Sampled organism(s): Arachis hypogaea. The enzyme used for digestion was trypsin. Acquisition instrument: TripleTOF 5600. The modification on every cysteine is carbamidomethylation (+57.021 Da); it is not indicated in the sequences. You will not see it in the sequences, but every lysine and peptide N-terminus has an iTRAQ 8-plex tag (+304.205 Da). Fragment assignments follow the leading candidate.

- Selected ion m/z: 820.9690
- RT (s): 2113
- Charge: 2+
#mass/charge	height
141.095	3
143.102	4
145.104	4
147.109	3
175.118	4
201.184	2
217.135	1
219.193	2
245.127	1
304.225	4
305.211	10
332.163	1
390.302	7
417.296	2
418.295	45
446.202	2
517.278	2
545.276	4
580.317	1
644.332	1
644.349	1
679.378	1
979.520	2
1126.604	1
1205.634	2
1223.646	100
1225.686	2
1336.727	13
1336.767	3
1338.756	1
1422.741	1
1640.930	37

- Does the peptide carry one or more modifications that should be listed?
  No, there is none to report.

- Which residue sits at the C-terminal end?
  Arginine [R].

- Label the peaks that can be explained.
  m/z 175.12: y(1)
m/z 580.32: y(4)
m/z 679.38: y(5)
m/z 979.52: y(8)
m/z 1126.60: y(9)
m/z 1223.65: y(10)
m/z 418.30: b(1)
m/z 1205.63: y(10)-H2O
m/z 390.30: a(1)
m/z 1640.93: p
m/z 217.14: int(PF-CO)
m/z 245.13: int(PF)
m/z 332.16: int(PFS)
m/z 446.20: int(PFSN)
m/z 545.28: int(PFSNV)
m/z 305.21: whole tag

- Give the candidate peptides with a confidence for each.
  1) IPFSNVVYIER - 0.99

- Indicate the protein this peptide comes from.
  glutamine--tRNA ligase (Ahy_B09g099860, A0A444XUY1), residues 622 to 632; it is shared, with other genes numbering 2.